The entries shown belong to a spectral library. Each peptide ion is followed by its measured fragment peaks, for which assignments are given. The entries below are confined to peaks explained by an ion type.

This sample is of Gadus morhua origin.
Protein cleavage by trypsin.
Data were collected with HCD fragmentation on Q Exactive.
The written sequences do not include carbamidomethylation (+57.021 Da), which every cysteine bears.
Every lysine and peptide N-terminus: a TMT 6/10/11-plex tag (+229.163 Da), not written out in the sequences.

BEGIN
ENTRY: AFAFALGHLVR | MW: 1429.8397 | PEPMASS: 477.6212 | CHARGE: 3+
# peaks
110.072 → 373 imm(H)
120.081 → 857 imm(F)
167.093 → 80 int GH-CO
175.119 → 284 y1
195.088 → 218 int GH
230.170 → 385 intact tag
262.669 → 200 y4++
274.187 → 123 y2
291.179 → 120 y5++
301.207 → 180 b1
308.172 → 243 int LGH
387.271 → 304 y3
420.280 → 86 a2
448.276 → 393 b2
491.318 → 136 a3
519.313 → 999 b3
524.331 → 160 y4
581.352 → 661 y5
638.387 → 170 a4
666.382 → 716 b4
694.436 → 253 y6
737.419 → 389 b5
765.474 → 163 y7
END
Probability: 0.99

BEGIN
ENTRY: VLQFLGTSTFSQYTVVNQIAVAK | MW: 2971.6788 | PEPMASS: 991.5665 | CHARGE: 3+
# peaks
120.081 → 278 imm(F)
136.076 → 101 imm(Y)
216.098 → 151 int SQ
230.170 → 324 intact tag
243.109 → 157 int NQ
329.238 → 129 b1
342.177 → 92 int VNQ
376.275 → 589 y1
442.322 → 135 b2
447.312 → 831 y2
546.381 → 513 y3
570.381 → 307 b3
617.418 → 999 y4
717.449 → 439 b4
730.502 → 378 y5
830.533 → 505 b5
858.560 → 138 y6
887.554 → 244 b6
972.603 → 307 y7
988.602 → 310 b7
1057.625 → 83 b8-H2O
1071.671 → 206 y8
1075.634 → 147 b8
1158.670 → 220 b9-H2O
1170.739 → 77 y9
1176.682 → 162 b9
1305.738 → 118 b10-H2O
1323.748 → 121 b10
1410.781 → 146 b11
1538.839 → 81 b12
END
Probability: 0.99

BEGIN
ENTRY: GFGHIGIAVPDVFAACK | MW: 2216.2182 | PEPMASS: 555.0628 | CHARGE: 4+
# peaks
110.072 → 164 imm(H)
120.081 → 999 imm(F)
133.043 → 82 imm(C(cam))
213.087 → 242 int PD
230.170 → 335 intact tag
268.657 → 98 y2++
312.155 → 104 int VPD
314.674 → 164 b4++
371.215 → 91 b5++
376.275 → 434 y1
399.726 → 525 b6++
456.268 → 330 b7++
491.282 → 92 b3
491.787 → 823 b8++
536.306 → 486 y2
541.321 → 257 b9++
607.343 → 388 y3
628.340 → 186 b4
647.361 → 163 b11++
678.380 → 183 y4
741.424 → 58 b5
798.446 → 71 b6
911.530 → 60 b7
982.567 → 90 b8
1081.636 → 117 b9
END
Probability: 0.99